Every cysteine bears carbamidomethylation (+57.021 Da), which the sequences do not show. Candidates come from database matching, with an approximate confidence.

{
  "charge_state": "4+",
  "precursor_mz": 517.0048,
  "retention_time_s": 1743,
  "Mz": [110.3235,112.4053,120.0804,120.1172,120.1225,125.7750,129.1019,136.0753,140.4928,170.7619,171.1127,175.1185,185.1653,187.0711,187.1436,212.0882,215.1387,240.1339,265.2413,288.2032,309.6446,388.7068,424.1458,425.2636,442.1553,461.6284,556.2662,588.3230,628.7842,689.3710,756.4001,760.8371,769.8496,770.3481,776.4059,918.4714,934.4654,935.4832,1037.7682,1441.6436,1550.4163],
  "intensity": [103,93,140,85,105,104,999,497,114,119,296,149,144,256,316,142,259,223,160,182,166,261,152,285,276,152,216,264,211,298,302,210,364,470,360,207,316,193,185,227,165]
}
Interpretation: LGEVKPGN[Deamidated]GDYGTSTYHIR (prob. 90%)
Mods: deamidation on N8
Molecular formula: C90H137N25O31
Calculated mass: 2063.9912 Da
Precursor mass error: -0.6 ppm
Intensity explained: 50%
Neutral mass: 2063.990 Da
Residues whose order the peaks leave open: L1-G2, E3-V4, G7-Y11, G12-T13
Ion assignments:
- y1, 175.1185
- y2, 288.2032
- y3, 425.2636
- y4, 588.3230
- y5, 689.3710
- y6, 776.4059
- y6(2+), 388.7068
- y8, 934.4654
- y13, 1441.6436
- y14(2+), 769.8496
- y15(3+), 556.2662
- b2, 171.1127
- y14-18(2+), 760.8371
- internal GE, 187.0711
- internal PGN[Deamidated]GD, 442.1553
- imm Y, 136.0753
- y14(2+) isotope, 770.3481

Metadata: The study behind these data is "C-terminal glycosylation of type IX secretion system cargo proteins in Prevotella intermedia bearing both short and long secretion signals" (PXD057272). The sample was prepared from Prevotella intermedia ATCC 25611 = DSM 20706. Recorded for this sample: strain: ATCC 25611; medium: brain-heart infusion and tryptic soy broth with hemin, vitamin K and cysteine; time: 24 h growth. Proteins were digested with trypsin. The spectra were recorded on Orbitrap Fusion Lumos.